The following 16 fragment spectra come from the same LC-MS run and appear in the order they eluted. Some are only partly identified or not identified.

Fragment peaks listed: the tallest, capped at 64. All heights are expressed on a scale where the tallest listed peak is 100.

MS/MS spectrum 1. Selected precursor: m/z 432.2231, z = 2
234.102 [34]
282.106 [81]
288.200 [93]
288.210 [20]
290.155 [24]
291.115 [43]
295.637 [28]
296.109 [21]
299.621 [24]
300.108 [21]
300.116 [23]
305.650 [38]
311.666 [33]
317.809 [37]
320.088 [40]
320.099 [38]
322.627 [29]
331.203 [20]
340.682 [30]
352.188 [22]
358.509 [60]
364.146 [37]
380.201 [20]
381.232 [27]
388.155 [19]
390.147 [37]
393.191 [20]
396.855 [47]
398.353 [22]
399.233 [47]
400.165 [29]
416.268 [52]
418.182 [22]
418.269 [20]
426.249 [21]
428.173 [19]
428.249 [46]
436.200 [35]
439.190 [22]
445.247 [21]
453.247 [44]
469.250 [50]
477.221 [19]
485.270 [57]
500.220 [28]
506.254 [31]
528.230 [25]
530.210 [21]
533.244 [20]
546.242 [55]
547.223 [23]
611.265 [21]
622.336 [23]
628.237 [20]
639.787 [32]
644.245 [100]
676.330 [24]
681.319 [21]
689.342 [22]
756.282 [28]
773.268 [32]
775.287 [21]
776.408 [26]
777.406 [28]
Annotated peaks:
* 311.666 = y6²⁺
* 331.203 = y3
* 418.182 = b5-H2O
* 428.249 = y4
* 436.200 = b5
* 485.270 = y5
* 533.244 = b6
* 622.336 = y6
* 776.408 = y8
Best hit: SPGHGPPSK
Assignment confidence: about even, 60%

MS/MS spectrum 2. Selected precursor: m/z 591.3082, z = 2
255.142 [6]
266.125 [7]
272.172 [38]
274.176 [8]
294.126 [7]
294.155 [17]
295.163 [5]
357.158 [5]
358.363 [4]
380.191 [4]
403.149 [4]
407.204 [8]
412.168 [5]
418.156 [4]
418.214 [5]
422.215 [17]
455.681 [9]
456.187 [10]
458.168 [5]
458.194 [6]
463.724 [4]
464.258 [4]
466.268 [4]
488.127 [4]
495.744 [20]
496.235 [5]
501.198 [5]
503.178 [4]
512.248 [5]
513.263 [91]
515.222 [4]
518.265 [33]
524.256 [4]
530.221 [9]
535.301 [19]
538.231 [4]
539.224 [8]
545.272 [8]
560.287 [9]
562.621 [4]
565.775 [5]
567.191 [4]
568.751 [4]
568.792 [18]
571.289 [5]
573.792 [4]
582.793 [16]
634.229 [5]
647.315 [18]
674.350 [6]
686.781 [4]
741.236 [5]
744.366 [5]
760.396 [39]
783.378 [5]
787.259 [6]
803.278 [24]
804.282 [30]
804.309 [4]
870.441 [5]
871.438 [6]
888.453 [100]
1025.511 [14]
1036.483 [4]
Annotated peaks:
* 266.125 = int(HQ)
* 294.155 = b2
* 422.215 = b3
* 495.744 = b8-NH3²⁺
* 513.263 = y8²⁺
* 518.265 = y4
* 535.301 = b4
* 582.793 = precursor-NH3²⁺
* 647.315 = y5
* 760.396 = y6
* 870.441 = y7-H2O
* 871.438 = y7-NH3
* 888.453 = y7
* 1025.511 = y8
Best hit: [Carbamidomethyl]-VHQLETQNR
Assignment confidence: more likely than not, 80%

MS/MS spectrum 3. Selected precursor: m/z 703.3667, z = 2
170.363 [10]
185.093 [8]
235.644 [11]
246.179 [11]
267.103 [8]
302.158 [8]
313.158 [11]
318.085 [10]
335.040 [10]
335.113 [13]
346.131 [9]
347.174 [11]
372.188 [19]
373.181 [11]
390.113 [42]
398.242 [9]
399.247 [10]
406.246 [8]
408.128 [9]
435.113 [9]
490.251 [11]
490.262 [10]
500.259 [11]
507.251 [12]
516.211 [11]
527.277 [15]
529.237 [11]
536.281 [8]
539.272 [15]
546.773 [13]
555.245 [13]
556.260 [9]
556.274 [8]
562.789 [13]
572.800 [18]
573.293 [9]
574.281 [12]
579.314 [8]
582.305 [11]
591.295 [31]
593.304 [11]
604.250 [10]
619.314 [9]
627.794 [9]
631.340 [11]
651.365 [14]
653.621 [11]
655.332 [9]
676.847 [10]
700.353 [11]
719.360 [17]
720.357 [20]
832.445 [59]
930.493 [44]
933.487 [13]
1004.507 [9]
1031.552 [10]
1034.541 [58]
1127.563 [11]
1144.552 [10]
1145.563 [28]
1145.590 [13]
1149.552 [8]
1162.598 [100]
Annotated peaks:
* 246.179 = y2
* 372.188 = b3
* 490.251 = y4
* 556.274 = b5-H2O
* 572.800 = y10-H2O²⁺
* 573.293 = y5-H2O
* 574.281 = b5
* 591.295 = y5
* 631.340 = y11²⁺
* 719.360 = y6
* 832.445 = y7
* 933.487 = y8
* 1034.541 = y9
* 1145.563 = y10-NH3
* 1162.598 = y10
Best hit: [Carbamidomethyl]-SVQTTLQTDEVK
Assignment confidence: highly likely, 85%

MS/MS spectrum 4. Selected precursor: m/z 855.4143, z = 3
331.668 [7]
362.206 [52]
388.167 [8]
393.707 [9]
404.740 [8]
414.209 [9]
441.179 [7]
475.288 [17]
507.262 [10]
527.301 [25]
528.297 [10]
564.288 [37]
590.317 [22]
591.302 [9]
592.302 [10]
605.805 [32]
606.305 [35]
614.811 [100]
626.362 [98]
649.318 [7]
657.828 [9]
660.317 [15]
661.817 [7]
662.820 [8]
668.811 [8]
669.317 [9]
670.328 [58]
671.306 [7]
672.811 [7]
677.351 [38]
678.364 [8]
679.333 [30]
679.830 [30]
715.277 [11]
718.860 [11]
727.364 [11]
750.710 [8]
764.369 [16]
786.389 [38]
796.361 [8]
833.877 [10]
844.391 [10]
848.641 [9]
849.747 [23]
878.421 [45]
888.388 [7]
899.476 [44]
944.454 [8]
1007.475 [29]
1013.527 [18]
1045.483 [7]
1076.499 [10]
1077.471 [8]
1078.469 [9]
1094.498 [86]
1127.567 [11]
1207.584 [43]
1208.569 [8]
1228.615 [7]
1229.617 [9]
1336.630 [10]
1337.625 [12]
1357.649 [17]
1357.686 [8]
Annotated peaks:
* 362.206 = y3
* 388.167 = int(C[Carbamidomethyl]LN)
* 393.707 = b6²⁺
* 414.209 = b3
* 475.288 = y4
* 507.262 = b8²⁺
* 527.301 = b4
* 564.288 = b9²⁺
* 590.317 = y5
* 605.805 = b10-H2O²⁺
* 606.305 = b10-NH3²⁺
* 614.811 = b10²⁺
* 626.362 = b5
* 660.317 = y6-NH3
* 668.811 = y12²⁺
* 669.317 = y12²⁺ iso1
* 670.328 = b11-H2O²⁺
* 677.351 = y6
* 679.333 = b11²⁺
* 679.830 = b11²⁺ iso1
* 727.364 = b12-NH3²⁺
* 764.369 = y7
* 786.389 = b6
* 849.747 = precursor-NH3³⁺
* 878.421 = y8
* 899.476 = b7
* 944.454 = b16²⁺
* 1007.475 = y9
* 1013.527 = b8
* 1045.483 = b18²⁺
* 1076.499 = y10-H2O
* 1077.471 = y10-NH3
* 1078.469 = y10-NH3 iso1
* 1094.498 = y10
* 1127.567 = b9
* 1207.584 = y11
* 1228.615 = b10
* 1229.617 = b10 iso1
* 1336.630 = y12
* 1337.625 = y12 iso1
* 1357.649 = b11
Best hit: [Carbamidomethyl]-RAELVC[Carbamidomethyl]LNNTEISENSSDLSQK
Assignment confidence: about even, 45%
Other candidates: RAE[Carbamidomethyl]LVC[Carbamidomethyl]LNNTEISENSSDLSQK (less likely, 15%)

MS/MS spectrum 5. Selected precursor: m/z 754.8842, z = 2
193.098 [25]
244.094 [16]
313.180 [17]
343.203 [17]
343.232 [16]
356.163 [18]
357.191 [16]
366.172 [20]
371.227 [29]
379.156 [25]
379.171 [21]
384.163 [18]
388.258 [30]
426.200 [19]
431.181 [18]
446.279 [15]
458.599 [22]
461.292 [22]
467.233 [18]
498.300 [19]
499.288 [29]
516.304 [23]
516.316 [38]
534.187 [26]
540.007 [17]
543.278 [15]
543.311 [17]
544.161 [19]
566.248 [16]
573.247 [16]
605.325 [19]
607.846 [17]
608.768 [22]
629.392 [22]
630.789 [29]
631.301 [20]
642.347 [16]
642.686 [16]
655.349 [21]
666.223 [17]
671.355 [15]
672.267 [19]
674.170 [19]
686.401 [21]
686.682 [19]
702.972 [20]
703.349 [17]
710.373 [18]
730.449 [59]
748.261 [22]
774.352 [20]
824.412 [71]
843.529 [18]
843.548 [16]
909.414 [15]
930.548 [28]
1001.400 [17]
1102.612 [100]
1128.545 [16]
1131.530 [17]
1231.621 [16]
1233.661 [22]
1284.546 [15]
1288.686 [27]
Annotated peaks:
* 193.098 = a1
* 244.094 = int(GEG)
* 371.227 = y3-NH3
* 379.156 = a3
* 388.258 = y3
* 499.288 = y4-NH3
* 516.316 = y4
* 629.392 = y5
* 666.223 = b6
* 730.449 = y6
* 843.529 = y7
* 930.548 = y8
* 1102.612 = y10
* 1288.686 = y12
Best hit: [Carbamidomethyl]-YGEGDSLTLQQLK
Assignment confidence: more likely than not, 70%

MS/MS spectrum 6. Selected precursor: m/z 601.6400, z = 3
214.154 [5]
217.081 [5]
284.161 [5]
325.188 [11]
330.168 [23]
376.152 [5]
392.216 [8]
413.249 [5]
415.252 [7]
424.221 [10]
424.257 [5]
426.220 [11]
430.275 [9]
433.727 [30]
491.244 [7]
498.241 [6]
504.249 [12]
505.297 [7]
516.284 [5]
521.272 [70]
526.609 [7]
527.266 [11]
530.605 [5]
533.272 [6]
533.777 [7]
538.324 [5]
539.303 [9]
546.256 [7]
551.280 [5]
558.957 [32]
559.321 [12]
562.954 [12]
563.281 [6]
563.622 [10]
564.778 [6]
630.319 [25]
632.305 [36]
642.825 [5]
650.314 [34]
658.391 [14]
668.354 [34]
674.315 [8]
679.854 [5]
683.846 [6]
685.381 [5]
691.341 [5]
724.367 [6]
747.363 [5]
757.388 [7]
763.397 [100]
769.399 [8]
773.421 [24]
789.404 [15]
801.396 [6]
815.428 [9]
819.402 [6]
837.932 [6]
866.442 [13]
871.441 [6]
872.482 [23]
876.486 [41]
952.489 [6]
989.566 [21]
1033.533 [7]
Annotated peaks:
* 392.216 = y4
* 505.297 = y5
* 558.957 = y15³⁺
* 668.354 = y6
* 683.846 = y12²⁺
* 789.404 = y14²⁺
* 815.428 = y7
* 837.932 = y15²⁺
* 952.489 = y8
Best hit: [Carbamidomethyl]-APPNATLEHFYLTSGK
Assignment confidence: about even, 40%

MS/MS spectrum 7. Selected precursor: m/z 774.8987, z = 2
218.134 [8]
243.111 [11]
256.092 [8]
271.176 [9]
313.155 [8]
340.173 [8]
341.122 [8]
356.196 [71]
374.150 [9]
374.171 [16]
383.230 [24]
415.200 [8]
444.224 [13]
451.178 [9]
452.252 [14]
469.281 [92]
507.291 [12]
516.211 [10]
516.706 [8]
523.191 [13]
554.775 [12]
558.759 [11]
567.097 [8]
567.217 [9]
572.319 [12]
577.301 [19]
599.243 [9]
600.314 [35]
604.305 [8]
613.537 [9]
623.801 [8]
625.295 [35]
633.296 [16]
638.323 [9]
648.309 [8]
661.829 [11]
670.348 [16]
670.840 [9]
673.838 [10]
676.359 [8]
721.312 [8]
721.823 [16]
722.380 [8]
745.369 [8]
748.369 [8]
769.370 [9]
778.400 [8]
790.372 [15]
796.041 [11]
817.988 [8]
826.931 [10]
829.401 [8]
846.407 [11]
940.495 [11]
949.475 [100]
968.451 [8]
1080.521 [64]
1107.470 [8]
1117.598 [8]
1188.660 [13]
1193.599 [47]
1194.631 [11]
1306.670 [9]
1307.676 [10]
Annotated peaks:
* 243.111 = b2
* 356.196 = b3
* 452.252 = b4-NH3
* 469.281 = b4
* 572.319 = a5
* 600.314 = b5
* 625.295 = y6
* 949.475 = y9
* 1080.521 = y10
* 1193.599 = y11
* 1306.670 = y12
* 1307.676 = y12 iso1
Best hit: [Carbamidomethyl]-GQILMPNIGYGSNK
Assignment confidence: about even, 40%

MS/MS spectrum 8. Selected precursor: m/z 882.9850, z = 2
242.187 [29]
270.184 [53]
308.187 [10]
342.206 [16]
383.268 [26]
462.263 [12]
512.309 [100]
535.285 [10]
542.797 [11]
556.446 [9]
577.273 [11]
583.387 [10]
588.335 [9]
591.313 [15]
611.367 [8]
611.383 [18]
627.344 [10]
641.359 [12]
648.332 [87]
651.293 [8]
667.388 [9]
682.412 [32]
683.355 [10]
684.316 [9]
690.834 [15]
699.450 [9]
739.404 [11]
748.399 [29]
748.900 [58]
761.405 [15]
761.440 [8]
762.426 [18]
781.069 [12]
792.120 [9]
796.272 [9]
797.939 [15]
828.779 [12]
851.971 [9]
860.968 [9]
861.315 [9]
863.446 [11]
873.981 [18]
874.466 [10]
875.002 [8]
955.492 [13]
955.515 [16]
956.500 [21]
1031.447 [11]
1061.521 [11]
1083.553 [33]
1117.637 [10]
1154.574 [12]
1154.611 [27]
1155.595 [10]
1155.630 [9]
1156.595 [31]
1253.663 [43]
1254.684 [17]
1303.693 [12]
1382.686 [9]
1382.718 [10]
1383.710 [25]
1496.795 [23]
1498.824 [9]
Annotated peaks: no assignments
Best hit: none found

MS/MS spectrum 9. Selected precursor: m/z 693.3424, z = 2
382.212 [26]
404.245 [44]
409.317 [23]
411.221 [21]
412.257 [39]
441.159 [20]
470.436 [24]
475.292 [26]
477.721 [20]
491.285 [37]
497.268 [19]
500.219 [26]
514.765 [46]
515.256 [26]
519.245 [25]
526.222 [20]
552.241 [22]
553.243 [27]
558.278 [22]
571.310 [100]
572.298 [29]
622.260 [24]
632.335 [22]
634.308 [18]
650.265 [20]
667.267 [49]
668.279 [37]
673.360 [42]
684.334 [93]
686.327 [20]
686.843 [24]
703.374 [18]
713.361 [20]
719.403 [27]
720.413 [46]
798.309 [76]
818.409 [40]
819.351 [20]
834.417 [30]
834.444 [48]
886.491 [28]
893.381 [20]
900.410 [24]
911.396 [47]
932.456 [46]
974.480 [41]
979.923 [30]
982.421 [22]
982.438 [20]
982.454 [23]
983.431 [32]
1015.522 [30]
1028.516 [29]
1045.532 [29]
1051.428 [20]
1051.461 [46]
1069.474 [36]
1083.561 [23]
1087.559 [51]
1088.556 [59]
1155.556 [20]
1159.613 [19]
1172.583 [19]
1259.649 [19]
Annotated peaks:
* 404.245 = y4
* 441.159 = int(H[Carbamidomethyl]DM)
* 475.292 = y5
* 514.765 = y9²⁺
* 526.222 = b9-H2O²⁺
* 552.241 = b4
* 571.310 = y10²⁺
* 667.267 = b5
* 684.334 = precursor-H2O²⁺
* 719.403 = y7
* 798.309 = b6
* 834.444 = y8
* 893.381 = b7-H2O
* 911.396 = b7
* 982.438 = b8
* 1028.516 = y9
* 1051.461 = b9-H2O
* 1069.474 = b9
Best hit: EDLH[Carbamidomethyl]DMLASLGK
Assignment confidence: more likely than not, 75%

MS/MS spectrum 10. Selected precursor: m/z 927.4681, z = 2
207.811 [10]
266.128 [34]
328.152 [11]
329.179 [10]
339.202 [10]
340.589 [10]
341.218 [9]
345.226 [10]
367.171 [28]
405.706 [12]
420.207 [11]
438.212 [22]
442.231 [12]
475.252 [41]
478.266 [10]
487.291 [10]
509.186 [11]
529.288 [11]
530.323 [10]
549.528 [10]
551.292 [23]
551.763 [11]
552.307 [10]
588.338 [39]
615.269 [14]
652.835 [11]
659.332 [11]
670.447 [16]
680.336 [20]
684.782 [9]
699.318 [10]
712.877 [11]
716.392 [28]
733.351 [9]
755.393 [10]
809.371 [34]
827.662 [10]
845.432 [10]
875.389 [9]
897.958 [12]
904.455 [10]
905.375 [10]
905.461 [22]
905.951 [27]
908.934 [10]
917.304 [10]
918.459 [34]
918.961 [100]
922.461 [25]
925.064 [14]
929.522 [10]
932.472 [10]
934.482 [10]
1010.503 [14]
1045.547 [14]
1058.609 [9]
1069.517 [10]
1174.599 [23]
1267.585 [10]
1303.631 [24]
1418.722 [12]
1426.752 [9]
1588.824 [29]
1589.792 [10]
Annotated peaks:
* 266.128 = b2
* 329.179 = y3-NH3
* 367.171 = b3
* 420.207 = b4-H2O
* 438.212 = b4
* 442.231 = int(LEQA)
* 475.252 = y4
* 551.292 = b5
* 588.338 = y5
* 680.336 = b6
* 716.392 = y6
* 809.371 = b7
* 845.432 = y7
* 904.455 = b8-H2O
* 918.459 = precursor-H2O²⁺
* 918.961 = precursor-NH3²⁺
* 922.461 = b8
* 932.472 = y8
* 1045.547 = y9
* 1174.599 = y10
* 1303.631 = y11
* 1588.824 = y14
Best hit: [Carbamidomethyl]-HATALEELSEQLEQAK
Assignment confidence: about even, 55%
Other candidates: H[Carbamidomethyl]ATALEELSEQLEQAK (less likely, 15%)

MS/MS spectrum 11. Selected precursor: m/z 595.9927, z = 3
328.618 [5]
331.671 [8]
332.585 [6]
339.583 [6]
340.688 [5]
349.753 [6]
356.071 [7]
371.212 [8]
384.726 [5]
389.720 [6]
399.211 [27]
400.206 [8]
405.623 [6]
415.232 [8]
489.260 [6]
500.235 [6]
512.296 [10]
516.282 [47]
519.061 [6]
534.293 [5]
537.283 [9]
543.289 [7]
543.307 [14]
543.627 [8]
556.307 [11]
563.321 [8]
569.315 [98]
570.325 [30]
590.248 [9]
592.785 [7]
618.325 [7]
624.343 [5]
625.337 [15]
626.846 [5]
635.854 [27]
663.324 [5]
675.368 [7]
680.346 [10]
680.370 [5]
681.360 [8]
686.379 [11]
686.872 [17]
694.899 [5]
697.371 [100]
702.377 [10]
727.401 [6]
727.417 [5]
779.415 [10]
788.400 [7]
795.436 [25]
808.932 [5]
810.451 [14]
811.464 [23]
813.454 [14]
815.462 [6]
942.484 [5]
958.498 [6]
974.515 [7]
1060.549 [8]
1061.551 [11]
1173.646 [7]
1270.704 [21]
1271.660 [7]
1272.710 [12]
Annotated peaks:
* 399.211 = y3
* 415.232 = b3
* 512.296 = y4
* 516.282 = b4
* 569.315 = y5
* 626.846 = y11-H2O²⁺
* 635.854 = y11²⁺
* 680.346 = y6-NH3
* 686.379 = y12²⁺
* 697.371 = y6
* 795.436 = b7-H2O
* 810.451 = y7
* 813.454 = b7
* 958.498 = b8-H2O
* 1060.549 = y9
* 1173.646 = y10
* 1270.704 = y11
Best hit: [Carbamidomethyl]-LPFTPLSYIQGLSHR
Assignment confidence: more likely than not, 75%

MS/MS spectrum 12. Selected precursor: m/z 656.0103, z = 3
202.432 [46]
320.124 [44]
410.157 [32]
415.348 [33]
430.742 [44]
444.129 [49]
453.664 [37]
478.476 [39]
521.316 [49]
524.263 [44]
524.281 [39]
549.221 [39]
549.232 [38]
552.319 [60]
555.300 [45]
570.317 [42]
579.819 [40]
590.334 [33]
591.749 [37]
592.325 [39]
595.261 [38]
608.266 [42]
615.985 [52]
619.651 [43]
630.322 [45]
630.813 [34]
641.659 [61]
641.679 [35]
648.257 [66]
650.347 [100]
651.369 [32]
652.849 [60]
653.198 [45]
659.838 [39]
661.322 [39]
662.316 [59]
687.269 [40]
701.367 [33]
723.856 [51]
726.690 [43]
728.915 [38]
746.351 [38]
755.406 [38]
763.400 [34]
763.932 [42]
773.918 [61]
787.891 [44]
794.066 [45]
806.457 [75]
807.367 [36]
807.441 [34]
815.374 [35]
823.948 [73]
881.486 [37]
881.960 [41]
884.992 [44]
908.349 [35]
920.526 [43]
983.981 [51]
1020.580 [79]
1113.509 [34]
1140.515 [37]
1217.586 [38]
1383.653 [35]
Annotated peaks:
* 320.124 = b2
* 521.316 = y4
* 549.232 = b4
* 570.317 = y10-H2O²⁺
* 650.347 = y5
* 652.849 = y11²⁺
* 662.316 = b5
* 787.891 = b13-H2O²⁺
* 823.948 = y14²⁺
* 1020.580 = y9
* 1217.586 = b10
Best hit: [Carbamidomethyl]-FDTQLFHTIGVEFLNK
Assignment confidence: about even, 40%

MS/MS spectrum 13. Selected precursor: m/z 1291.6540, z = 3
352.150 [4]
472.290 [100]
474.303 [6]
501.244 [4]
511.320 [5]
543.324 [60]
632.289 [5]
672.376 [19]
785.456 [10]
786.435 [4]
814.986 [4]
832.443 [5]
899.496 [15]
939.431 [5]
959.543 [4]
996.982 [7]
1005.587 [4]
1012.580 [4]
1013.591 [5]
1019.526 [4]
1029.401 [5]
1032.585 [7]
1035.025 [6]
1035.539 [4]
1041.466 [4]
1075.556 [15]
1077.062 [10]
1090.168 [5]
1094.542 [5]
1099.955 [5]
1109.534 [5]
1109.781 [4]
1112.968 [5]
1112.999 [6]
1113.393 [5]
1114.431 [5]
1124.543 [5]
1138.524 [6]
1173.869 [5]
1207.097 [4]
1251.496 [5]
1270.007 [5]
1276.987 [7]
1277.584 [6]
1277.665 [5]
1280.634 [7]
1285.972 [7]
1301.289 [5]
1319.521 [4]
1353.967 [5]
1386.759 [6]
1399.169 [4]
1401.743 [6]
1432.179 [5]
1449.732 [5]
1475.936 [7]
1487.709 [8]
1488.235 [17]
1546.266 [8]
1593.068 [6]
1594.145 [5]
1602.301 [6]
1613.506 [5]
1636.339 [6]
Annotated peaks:
* 472.290 = y4
* 543.324 = y5
* 672.376 = y6
* 785.456 = y7
* 899.496 = y8
* 996.982 = y17²⁺
* 1012.580 = y9
* 1013.591 = b9-H2O
* 1035.025 = b20²⁺
* 1075.556 = b21-H2O²⁺
* 1285.972 = precursor-NH3³⁺
* 1487.709 = b27²⁺
Best hit: [Carbamidomethyl]-LLISHEAPLTGGFASEISSTVQEEC[Carbamidomethyl]FLNLEAPISR
Assignment confidence: less likely, 25%
Other candidates: LLISH[Carbamidomethyl]EAPLTGGFASEISSTVQEEC[Carbamidomethyl]FLNLEAPISR (less likely, 5%)

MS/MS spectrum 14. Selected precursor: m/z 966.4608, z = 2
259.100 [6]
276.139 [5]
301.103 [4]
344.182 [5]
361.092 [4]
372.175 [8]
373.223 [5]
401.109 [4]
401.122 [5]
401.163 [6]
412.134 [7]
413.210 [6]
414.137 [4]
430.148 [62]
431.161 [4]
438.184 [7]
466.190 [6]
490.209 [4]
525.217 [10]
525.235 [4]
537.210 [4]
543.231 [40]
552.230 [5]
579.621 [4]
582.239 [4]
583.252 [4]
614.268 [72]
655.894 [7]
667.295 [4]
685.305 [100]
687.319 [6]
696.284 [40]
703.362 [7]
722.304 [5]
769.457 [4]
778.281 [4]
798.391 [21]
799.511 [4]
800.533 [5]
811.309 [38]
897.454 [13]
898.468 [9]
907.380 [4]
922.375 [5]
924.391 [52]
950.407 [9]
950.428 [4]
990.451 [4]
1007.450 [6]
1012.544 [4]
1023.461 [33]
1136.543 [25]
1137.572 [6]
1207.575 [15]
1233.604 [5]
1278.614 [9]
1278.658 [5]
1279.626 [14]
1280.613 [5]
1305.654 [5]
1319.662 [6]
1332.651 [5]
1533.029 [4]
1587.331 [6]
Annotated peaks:
* 1207.575 = y11-CH4SO
Best hit: LGFSQQWM[Oxidation]ISAVSYAMP
Assignment confidence: less likely, 30%

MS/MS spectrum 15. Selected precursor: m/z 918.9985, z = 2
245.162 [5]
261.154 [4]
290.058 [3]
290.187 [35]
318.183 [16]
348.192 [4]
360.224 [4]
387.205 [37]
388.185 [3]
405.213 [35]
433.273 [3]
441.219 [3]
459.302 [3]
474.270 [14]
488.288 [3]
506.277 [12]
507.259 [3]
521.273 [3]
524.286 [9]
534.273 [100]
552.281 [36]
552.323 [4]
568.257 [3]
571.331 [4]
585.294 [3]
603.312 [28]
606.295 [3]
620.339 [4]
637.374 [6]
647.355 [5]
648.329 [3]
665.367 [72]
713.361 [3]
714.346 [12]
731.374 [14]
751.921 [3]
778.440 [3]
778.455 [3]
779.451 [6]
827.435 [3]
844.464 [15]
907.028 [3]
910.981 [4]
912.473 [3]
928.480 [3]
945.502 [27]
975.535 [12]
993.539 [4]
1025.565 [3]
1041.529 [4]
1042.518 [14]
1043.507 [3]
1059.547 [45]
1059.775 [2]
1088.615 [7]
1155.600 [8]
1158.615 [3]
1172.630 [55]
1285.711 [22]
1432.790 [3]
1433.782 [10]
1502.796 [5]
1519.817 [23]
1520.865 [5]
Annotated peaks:
* 261.154 = y2
* 290.187 = a2
* 318.183 = b2
* 348.192 = int(SFL)
* 360.224 = y3
* 387.205 = b3-H2O
* 405.213 = b3
* 474.270 = y4
* 488.288 = int(FLLN)
* 521.273 = y9-H2O²⁺
* 524.286 = a4
* 534.273 = b4-H2O
* 552.281 = b4
* 585.294 = y5-H2O
* 603.312 = y5
* 637.374 = a5
* 647.355 = b5-H2O
* 665.367 = b5
* 713.361 = y6-H2O
* 714.346 = y6-NH3
* 731.374 = y6
* 778.455 = b6
* 827.435 = y7-NH3
* 844.464 = y7
* 928.480 = y8-NH3
* 945.502 = y8
* 975.535 = b8-H2O
* 993.539 = b8
* 1041.529 = y9-H2O
* 1042.518 = y9-NH3
* 1059.547 = y9
* 1088.615 = b9-H2O
* 1155.600 = y10-NH3
* 1172.630 = y10
* 1285.711 = y11
* 1432.790 = y12
* 1502.796 = y13-NH3
* 1519.817 = y13
Best hit: [Carbamidomethyl]-IFSFLLNTLQENVNK
Assignment confidence: more likely than not, 70%

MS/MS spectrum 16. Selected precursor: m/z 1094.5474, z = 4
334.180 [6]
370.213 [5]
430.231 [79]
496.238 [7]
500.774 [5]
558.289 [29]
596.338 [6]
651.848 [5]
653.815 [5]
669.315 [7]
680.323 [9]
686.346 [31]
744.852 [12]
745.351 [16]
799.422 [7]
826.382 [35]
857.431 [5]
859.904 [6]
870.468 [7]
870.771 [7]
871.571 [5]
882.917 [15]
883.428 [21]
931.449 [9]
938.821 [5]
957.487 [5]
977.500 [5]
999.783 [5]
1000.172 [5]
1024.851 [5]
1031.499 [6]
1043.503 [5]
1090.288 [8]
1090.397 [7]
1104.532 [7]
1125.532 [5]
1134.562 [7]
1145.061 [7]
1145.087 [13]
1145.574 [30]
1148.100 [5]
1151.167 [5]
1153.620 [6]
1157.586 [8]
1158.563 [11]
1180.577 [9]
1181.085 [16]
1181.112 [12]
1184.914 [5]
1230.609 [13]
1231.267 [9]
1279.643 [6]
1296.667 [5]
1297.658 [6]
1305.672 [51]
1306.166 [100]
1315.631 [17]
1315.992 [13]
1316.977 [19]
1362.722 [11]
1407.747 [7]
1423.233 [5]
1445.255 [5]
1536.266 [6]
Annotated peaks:
* 430.231 = y4
* 558.289 = y5
* 596.338 = int(PSLQVA)
* 669.315 = y6-NH3
* 680.323 = b11²⁺
* 686.346 = y6
* 744.852 = b12²⁺
* 745.351 = b12²⁺ iso1
* 799.422 = y7
* 826.382 = b13²⁺
* 870.468 = y8
* 882.917 = b14²⁺
* 931.449 = b15²⁺
* 1031.499 = b17²⁺
* 1043.503 = y18²⁺
* 1145.061 = b19²⁺
* 1158.563 = y10
* 1180.577 = b20²⁺
* 1181.085 = b20²⁺ iso1
* 1296.667 = y23-H2O²⁺
* 1305.672 = y23²⁺
* 1306.166 = y23²⁺ iso1
Best hit: RGPEC[Carbamidomethyl]VQYLQQEYLPSLQVAPEIIQEFC[Carbamidomethyl]QALQQPDAK isolated at M+1
Assignment confidence: more likely than not, 80%
Other candidates: RGPEC[Carbamidomethyl]VQYLQQEYLPSLQ[Deamidated]VAPEIIQEFC[Carbamidomethyl]QALQQPDAK (less likely, 5%)

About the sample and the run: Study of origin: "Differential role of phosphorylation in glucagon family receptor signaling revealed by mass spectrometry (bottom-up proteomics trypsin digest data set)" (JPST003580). Sample species: Homo sapiens. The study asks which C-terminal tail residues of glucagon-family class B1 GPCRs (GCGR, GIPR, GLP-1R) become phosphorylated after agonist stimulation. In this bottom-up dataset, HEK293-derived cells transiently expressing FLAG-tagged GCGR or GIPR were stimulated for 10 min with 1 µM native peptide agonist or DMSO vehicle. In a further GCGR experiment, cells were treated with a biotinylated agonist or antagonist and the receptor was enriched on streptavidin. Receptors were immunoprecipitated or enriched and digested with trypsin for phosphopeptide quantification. FreeStyle 293-F lysates; anti-FLAG (or streptavidin) enrichment on AssayMap Bravo; reduction, alkylation, trypsin/Lys-C digest; nanoElute C18 80 min gradient on timsTOF Pro, DDA-PASEF and DIA-PASEF; Mascot search and Skyline quantification. Sample conditions: strain: FreeStyle 293-F; material: cells; treatment: vehicle (DMSO); time: 10 min. Digestion: trypsin.